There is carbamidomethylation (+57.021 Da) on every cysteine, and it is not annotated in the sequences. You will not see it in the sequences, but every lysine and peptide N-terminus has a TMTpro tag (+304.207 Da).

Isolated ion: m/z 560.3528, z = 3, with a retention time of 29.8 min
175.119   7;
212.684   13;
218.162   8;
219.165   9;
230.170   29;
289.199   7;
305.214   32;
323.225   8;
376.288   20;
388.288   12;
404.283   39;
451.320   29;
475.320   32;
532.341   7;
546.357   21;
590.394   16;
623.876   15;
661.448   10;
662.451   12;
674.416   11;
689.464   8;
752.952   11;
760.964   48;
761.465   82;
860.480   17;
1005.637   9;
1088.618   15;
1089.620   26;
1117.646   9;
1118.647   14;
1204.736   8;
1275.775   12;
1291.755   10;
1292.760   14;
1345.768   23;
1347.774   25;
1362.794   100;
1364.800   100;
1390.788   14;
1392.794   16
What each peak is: 451.320 (y(1)+ +K), 1005.637 (y(6)+), 1204.736 (y(8)+ +AQ), 1275.775 (y(9)+ +A), 404.283 (b(1)+ +V), 475.320 (b(2)+ +A), 546.357 (b(3)+ +A), 674.416 (b(4)+ +Q), 860.480 (b(6)+ +GE), 590.394 (y(2)-NH3+), 689.464 (y(3)-NH3+), 376.288 (a(1)+), 305.214 (cleaved tag)
Candidate: VAAQGELVRK
Confidence: 99%
Elemental formula: C62[13C]14H133N17[15N]4O20
Precursor mass error: -1.3 ppm
Bonds covered: 6 of 9

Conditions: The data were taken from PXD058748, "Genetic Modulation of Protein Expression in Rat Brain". Sample organism: Rattus norvegicus. Proteins were cut into peptides with trypsin. The measurements used Orbitrap Fusion as the mass spectrometer and HCD for fragmentation.